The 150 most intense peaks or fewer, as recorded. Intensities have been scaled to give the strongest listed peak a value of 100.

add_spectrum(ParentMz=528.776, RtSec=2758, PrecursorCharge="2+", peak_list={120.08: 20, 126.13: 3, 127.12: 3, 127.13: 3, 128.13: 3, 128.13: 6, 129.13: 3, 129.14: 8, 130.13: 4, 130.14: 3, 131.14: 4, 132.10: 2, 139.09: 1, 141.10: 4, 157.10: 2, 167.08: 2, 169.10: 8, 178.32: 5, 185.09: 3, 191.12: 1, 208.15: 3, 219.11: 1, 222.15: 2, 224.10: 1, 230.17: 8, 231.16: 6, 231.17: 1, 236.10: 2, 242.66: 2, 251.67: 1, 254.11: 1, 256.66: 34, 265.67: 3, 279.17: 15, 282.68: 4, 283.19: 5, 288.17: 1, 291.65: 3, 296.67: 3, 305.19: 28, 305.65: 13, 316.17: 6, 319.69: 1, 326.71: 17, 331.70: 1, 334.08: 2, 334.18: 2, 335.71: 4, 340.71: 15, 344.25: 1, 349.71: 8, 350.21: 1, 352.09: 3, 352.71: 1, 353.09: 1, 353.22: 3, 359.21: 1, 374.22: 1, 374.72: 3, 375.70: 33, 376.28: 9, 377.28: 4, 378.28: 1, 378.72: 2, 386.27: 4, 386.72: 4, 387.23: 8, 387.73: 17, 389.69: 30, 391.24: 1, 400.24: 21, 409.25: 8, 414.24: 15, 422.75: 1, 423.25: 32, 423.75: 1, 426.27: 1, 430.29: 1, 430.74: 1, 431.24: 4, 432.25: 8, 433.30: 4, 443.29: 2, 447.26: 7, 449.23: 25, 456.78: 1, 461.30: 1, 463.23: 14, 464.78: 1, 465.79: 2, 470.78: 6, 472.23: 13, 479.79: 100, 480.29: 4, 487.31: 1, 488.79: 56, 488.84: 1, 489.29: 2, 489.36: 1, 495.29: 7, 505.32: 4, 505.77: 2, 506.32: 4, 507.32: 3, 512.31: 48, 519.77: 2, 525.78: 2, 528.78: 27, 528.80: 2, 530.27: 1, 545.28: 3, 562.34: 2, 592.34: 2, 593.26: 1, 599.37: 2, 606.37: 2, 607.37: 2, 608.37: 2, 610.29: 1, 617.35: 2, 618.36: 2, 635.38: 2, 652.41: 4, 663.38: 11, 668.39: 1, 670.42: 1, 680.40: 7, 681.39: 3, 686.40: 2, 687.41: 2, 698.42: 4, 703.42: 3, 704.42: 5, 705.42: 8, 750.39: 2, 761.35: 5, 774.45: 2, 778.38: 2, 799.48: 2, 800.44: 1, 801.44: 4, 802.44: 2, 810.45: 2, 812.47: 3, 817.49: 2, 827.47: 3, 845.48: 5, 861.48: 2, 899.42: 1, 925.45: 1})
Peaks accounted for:
132.10,y1
279.17,y2
350.21,y3
447.26,y4
386.27,b1
443.29,b2
610.29,b3
778.38,b5
389.69,b5^2
925.45,b6
463.23,b6^2
426.27,b2-NH3
512.31,b3-H3PO4
593.26,b3-NH3
305.19,b4-H3PO4^2
680.40,b5-H3PO4
761.35,b5-NH3
340.71,b5-H3PO4^2
827.47,b6-H3PO4
414.24,b6-H3PO4^2
750.39,a5
479.79,precursor-H3PO4^2
519.77,precursor-H2O^2
528.78,precursor^2
316.17,internal-PAF
120.08,immonium F
230.17,cleaved tag
126.13,reporter ion
127.12,reporter ion
127.13,reporter ion
128.13,reporter ion
128.13,reporter ion
129.13,reporter ion
129.14,reporter ion
130.13,reporter ion
130.14,reporter ion
131.14,reporter ion
231.17,cleaved tag M+1
480.29,precursor-H3PO4^2 M+1
Interpretation: [+229.1629]-RGS[+79.9663]PAFL, high
Modified residues: a TMT 6/10/11-plex tag on the N-terminus and phosphorylation on S3
Matched intensity: 43%
Bond coverage: 6 of 6
Protein's organism: Mus musculus
Observed mass: 1055.537 Da
Residues the ladder does not order: none

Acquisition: This sample is of Mus musculus origin. Recorded for this sample: strain: C57BL/6J; material: quadriceps muscle; extract: TiO2 phosphopeptide enrichment (acetyl-lysine flow-through); sex: male; mixed groups: young, aged, aged + Corylin, pooled reference. Proteolysis: trypsin. Spectrometer: Orbitrap Fusion Lumos.